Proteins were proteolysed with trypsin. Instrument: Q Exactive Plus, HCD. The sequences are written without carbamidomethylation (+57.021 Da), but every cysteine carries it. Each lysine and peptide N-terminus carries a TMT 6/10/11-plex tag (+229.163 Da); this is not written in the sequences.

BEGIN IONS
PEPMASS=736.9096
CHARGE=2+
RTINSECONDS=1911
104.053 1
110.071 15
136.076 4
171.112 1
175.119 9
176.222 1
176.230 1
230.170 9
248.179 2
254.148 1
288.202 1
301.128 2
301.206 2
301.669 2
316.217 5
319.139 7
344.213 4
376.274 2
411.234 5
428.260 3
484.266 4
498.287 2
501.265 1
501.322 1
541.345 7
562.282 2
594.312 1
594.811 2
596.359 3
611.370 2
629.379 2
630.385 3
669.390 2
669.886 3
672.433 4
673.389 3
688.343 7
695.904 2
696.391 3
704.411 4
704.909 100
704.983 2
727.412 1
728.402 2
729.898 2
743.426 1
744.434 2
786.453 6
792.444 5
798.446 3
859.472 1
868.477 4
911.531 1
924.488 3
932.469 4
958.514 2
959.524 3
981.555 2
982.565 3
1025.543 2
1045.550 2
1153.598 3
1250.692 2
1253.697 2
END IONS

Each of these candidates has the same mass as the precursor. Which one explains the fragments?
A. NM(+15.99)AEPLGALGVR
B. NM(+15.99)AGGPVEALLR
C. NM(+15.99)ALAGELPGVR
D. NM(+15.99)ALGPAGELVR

C (NM(+15.99)ALAGELPGVR). Number of matched b and y ions: 5 for A, 6 for B, 11 for C and 6 for D.

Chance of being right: 99%
Fragment ions:
104.05,imm M
175.12,y1
230.17,cleaved tag
316.22,a1
344.21,b1
411.23,y4-17
428.26,y4
498.29,b3-64
541.35,y5
562.28,b3
611.37,b4-64
704.91,prec-64^2+
727.41,y7
728.40,prec-17^2+
798.45,y8
868.48,b7-64
911.53,y9
932.47,b7
981.56,b8-64
982.57,y10
1045.55,b8